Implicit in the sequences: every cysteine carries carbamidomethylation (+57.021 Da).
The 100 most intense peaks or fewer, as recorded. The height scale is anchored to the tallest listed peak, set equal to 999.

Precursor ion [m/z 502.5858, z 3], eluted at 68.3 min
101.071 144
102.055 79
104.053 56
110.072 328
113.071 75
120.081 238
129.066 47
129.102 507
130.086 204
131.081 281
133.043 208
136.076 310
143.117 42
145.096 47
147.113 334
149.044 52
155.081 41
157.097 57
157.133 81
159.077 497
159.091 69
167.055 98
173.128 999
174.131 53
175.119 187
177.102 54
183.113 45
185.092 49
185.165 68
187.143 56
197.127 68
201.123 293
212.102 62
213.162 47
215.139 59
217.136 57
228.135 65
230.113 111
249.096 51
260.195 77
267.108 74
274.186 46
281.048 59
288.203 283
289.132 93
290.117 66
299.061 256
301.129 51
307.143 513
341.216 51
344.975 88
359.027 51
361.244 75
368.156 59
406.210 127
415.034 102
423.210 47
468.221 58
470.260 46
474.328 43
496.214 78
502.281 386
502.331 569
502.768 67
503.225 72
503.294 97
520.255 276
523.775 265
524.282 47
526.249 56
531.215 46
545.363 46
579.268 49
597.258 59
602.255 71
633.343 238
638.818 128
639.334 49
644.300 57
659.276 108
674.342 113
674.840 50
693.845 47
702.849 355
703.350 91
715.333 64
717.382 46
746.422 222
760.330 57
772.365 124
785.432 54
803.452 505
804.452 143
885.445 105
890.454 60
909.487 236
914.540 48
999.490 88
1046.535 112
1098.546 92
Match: TGATEHYLINVCK [99%]
Mods: only the fixed ones | Theoretical neutral mass: 1504.7344 Da | Explained intensity: 44% | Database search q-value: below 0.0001 | Protein match: Cation-independent mannose-6-phosphate receptor (Igf2r, Q07113) | Location: 1390-1402 | Protein's organism: Mus musculus | Stretches of unproven order: T4-E5
Assignments:
mz,ion
147.113,y1
307.143,y2
406.210,y3
520.255,y4
633.343,y5
746.422,y6
909.487,y7
1046.535,y8
523.775,y8^2
638.818,y10^2
674.342,y11^2
702.849,y12^2
159.077,b2
230.113,b3
597.258,b6
760.330,b7
129.102,y1-H2O
130.086,y1-NH3
289.132,y2-H2O
290.117,y2-NH3
693.845,y12-H2O^2
212.102,b3-H2O
131.081,a2
341.216,LIN internal
368.156,TEH internal
531.215,TEHY internal
102.055,E immonium
110.072,H immonium
133.043,C(cam) immonium
136.076,Y immonium
674.840,y11^2 13C
703.350,y12^2 13C

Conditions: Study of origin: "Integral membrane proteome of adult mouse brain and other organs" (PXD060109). The sample was obtained from Mus musculus. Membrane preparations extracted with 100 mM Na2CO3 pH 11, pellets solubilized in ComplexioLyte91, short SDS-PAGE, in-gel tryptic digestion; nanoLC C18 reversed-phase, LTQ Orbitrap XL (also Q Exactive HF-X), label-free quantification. Experimental condition: genotype: wild type; material: spleen; extract: integral membrane fraction (carbonate-extracted); time: adult. Digestion was done with trypsin.